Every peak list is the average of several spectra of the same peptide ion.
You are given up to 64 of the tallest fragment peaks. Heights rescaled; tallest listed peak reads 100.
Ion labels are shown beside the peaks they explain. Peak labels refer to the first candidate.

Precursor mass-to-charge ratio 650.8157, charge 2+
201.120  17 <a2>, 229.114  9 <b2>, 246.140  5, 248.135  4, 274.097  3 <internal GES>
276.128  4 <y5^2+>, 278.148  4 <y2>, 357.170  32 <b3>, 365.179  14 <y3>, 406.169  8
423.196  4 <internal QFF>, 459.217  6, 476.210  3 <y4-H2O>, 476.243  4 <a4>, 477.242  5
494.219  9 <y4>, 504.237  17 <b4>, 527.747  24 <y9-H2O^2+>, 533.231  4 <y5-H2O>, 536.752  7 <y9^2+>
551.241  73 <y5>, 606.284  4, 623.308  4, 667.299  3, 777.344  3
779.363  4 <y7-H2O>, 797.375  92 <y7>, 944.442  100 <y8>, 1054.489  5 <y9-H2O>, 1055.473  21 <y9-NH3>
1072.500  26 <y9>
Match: DLQFFVGESMK, probability 99%
Formula: C59H89N13O18S | Calculated mass: 1299.6169 Da | Cleavages seen: 7 of 10 | From protein: Translationally-controlled tumor protein homolog (TCTP, Q8H6A5) | Species: Zea mays | Residues the ladder does not order: D1-L2, F5-V6, M10-K11

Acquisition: The sample analysed here came from Zea mays. Fragmentation = CID.